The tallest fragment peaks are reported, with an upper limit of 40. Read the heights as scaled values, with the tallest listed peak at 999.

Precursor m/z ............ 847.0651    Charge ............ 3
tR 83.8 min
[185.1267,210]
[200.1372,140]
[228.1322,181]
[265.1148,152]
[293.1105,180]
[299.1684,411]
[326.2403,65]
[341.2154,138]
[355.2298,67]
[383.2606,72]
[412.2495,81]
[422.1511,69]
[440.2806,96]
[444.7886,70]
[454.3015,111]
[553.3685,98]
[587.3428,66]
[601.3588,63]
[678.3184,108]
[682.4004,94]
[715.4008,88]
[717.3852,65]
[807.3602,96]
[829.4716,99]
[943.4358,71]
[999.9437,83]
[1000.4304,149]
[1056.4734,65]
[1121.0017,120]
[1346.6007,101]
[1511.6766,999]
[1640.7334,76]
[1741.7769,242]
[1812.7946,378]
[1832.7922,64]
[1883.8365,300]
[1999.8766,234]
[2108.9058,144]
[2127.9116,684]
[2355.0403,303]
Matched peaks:
1511.68 y12
1640.73 y13
1741.78 y14
1812.79 y15
1883.84 y16
999.94 y17^2
2127.91 y18
1121.00 y19^2
2355.04 y20
185.13 b2
299.17 b3
412.25 b4
200.14 internal AK
228.13 internal LN
341.22 internal LNL
First choice: ALNLEDAATEPNEDFAKHIYMF
Assignment confidence: 90%
Not ruled out: nothing close
Modified residues: none; Chemical formula: C114H167N27O37S; Bonds covered: 9 of 21; From protein: Neuropeptide-Like Protein (nssp-13, G4SLZ9); Taxon: Caenorhabditis elegans; Stretches of unproven order: A1-L2, P11-F22

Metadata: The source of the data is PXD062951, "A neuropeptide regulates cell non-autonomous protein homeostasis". Derived from Caenorhabditis elegans. Sample conditions: material: whole worms (adult hermaphrodites); time: day 2 of adulthood; medium: liquid culture with E. coli OP50; extract: methanol/water/acetic acid peptide extract, delipidated, size-excluded, C18 desalted. Digestion: none; peptides measured without protease treatment. Spectra from Q Exactive.